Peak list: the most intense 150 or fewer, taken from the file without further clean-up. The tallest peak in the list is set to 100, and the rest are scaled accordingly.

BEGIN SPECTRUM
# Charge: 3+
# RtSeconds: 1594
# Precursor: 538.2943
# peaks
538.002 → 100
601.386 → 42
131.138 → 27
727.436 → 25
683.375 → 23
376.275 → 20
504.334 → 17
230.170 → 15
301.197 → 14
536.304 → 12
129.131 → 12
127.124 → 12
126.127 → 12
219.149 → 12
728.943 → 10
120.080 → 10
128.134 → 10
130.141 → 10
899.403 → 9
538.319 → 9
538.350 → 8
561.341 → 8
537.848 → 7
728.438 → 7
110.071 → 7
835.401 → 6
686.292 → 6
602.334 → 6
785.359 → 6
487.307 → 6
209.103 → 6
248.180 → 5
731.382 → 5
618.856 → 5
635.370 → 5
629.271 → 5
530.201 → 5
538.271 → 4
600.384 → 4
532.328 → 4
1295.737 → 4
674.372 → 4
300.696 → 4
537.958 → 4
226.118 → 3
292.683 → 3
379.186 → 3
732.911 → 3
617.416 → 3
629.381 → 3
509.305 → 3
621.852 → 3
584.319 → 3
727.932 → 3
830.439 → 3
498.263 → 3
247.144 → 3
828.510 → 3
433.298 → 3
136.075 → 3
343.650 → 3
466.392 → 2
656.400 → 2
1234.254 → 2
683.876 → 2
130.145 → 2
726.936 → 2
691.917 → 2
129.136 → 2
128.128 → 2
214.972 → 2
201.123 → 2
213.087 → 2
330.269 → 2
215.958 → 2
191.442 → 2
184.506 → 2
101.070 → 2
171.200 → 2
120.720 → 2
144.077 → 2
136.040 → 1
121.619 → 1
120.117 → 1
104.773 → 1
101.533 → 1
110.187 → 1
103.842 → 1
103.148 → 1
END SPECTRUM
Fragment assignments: y1 at 376.275, y2 at 504.334, y3 at 601.386, y3^2+ at 301.197, y5 at 828.510, b2 at 209.103, b5 at 530.201, b6 at 629.271, b7 at 686.292, b7^2+ at 343.650, b8 at 785.359, b9 at 899.403, y2-NH3 at 487.307, y3-NH3^2+ at 292.683, b9-CH4SO at 835.401, immonium Q at 101.070, immonium H at 110.071, whole tag at 230.170, reporter ion at 126.127, reporter ion at 127.124, reporter ion at 128.128, reporter ion at 128.134, reporter ion at 129.131, reporter ion at 129.136, reporter ion at 130.141, reporter ion at 130.145, reporter ion at 131.138
Suggested sequence: AHSSM(+15.99)VGVNLPQK(+229.16) (high)
PTMs: oxidation on M5 and a TMT 6/10/11-plex tag on K13; Matched intensity: 42%; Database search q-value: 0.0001; Measured neutral mass: 1611.861 Da; Residues the ladder does not order: A1-H2, S3-M5

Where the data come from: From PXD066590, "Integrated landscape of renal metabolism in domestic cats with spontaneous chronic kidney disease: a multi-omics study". Sample source (organism): Felis catus. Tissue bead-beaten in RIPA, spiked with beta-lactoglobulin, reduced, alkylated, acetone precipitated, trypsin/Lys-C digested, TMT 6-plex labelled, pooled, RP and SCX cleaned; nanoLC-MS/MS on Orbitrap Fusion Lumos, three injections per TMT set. Sample details: material: kidney medulla. The protease used was trypsin. The instrument was Orbitrap Fusion Lumos.